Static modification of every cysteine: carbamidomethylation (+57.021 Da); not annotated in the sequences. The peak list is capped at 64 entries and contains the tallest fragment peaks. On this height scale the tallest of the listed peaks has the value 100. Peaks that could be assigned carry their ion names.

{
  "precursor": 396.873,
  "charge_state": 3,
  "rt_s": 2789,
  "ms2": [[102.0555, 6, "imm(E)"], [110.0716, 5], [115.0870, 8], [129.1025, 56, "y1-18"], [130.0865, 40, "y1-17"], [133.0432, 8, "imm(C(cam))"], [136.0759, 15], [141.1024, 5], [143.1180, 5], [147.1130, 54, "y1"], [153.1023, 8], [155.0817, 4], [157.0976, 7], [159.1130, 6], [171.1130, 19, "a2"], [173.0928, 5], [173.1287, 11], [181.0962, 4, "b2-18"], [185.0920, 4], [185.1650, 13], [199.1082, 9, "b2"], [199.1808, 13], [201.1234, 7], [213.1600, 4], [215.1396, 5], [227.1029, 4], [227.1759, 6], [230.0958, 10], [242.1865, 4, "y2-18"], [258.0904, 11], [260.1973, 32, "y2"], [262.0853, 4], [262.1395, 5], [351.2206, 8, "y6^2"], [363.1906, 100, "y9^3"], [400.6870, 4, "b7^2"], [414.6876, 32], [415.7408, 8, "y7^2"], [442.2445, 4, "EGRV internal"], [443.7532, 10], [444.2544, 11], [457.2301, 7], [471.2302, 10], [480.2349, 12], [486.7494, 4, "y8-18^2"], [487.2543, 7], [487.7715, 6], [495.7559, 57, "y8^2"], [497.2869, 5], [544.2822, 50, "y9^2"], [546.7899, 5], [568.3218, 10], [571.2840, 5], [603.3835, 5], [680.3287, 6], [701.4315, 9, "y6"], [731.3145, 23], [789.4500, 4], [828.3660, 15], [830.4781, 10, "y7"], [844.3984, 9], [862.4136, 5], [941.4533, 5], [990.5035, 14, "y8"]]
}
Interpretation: TPCEGRVELK (99%)
Modifications: only the fixed ones; Formula: C49H85N15O17S; Share of listed intensity explained: 59%; Backbone bonds with an ion: 7 of 9; From protein: Scavenger receptor cysteine-rich type 1 protein M130 (CD163, Q86VB7); Position in protein: 590-599; Neutral mass: 1187.597 Da; Residues the ladder does not order: G5-V7

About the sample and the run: This one is from Homo sapiens. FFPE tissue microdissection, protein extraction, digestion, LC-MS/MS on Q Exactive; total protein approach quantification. Digested with trypsin. Fragmentation: HCD.